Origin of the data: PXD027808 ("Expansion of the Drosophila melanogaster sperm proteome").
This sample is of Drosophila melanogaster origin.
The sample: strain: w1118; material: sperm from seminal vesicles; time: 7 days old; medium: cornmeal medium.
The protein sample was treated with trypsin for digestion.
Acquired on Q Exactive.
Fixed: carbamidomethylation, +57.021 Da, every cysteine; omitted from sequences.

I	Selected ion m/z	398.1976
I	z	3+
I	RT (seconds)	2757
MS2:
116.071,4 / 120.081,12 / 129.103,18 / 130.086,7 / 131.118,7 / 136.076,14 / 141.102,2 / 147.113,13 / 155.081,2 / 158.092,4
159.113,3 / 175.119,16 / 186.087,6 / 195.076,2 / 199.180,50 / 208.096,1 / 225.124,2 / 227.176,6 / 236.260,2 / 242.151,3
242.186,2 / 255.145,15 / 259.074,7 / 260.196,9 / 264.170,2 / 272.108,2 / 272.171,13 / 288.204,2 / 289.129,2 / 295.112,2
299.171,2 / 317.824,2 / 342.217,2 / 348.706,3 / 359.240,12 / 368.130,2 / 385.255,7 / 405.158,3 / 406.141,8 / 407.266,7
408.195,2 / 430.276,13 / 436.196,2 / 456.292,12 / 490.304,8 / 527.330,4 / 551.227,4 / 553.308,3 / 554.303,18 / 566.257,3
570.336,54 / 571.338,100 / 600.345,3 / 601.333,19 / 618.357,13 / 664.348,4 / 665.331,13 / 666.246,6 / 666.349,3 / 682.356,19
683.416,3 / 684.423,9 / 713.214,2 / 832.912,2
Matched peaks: F immonium = 120.081, y1-NH3 = 158.092, y1 = 175.119, y5++ = 264.170, b2-NH3 = 272.108, y2 = 288.204, b2 = 289.129, y3-NH3 = 342.217, y3 = 359.240, y4 = 430.276, b3 = 436.196, y5 = 527.330, b4 = 551.227, b5 = 666.246
Assignment: CKFDDPAAIR (90%)
Calculated monoisotopic mass: 1191.5706 Da; Backbone bonds with an ion: 8 of 9; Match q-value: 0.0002